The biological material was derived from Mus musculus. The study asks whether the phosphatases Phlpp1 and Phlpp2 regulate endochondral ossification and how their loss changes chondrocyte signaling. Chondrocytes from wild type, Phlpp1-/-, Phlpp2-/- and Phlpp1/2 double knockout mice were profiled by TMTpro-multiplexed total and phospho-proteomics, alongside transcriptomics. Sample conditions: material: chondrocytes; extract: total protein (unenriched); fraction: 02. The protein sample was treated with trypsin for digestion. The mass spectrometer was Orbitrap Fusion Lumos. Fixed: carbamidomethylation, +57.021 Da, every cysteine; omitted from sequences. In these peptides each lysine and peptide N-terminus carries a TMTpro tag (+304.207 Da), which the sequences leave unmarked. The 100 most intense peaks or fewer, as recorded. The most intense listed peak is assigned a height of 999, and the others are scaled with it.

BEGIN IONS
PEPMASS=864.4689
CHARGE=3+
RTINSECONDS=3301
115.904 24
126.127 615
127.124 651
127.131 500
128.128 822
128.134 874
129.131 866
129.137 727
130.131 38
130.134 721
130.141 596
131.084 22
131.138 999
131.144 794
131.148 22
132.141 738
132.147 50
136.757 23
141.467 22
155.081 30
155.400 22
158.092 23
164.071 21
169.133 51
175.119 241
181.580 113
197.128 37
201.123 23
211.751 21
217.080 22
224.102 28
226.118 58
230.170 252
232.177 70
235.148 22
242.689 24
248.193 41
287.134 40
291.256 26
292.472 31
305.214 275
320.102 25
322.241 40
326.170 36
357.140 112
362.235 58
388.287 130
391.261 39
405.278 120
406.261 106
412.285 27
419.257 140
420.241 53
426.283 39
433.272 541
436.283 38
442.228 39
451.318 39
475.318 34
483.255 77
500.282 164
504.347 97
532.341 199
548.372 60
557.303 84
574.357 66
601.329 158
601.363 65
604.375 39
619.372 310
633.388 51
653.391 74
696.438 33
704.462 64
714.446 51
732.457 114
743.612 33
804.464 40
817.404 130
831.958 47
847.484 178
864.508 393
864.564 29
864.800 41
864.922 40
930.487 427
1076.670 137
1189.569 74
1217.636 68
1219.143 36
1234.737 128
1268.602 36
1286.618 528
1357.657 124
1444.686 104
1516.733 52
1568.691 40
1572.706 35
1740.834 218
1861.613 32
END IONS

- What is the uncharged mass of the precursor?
  Multiplying (m/z − 1.00728) by 3 gives a neutral mass of 2590.385 Da.

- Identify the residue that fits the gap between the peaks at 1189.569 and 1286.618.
  gap=97.049; residue=proline (P); residue mass=97.053

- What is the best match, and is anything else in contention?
  NKPQASAPGSDLSETPVER
Reliability: 99%

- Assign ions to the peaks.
  126.127 reporter ion | 127.124 reporter ion | 127.131 reporter ion | 128.128 reporter ion | 128.134 reporter ion | 129.131 reporter ion | 129.137 reporter ion | 130.131 reporter ion | 130.134 reporter ion | 130.141 reporter ion | 131.138 reporter ion | 131.144 reporter ion | 131.148 reporter ion | 132.141 reporter ion | 132.147 reporter ion | 158.092 y1-NH3 | 175.119 y1 | 226.118 internal-APG | 287.134 y2-NH3 | 305.214 tag ion | 326.170 internal-PVE | 357.140 internal-PGSD | 391.261 a1 | 419.257 b1 | 426.283 b2++ | 483.255 y4-NH3 | 500.282 y4 | 574.357 b5++ | 601.329 y5 | 653.391 b7++ | 817.404 y7 | 930.487 y8 | 1076.670 b4 | 1189.569 y11 | 1234.737 b6 | 1268.602 y12-H2O | 1286.618 y12 | 1357.657 y13 | 1444.686 y14 | 1740.834 y17

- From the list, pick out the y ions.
  y1, y4, y5, y7, y8, y11, y12, y13, y14 and y17.

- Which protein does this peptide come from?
  PIN2/TERF1-interacting telomerase inhibitor 1 (Pinx1, Q9CZX5), residues 197 to 215.

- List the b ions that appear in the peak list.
  b1, b2, b4, b5, b6 and b7.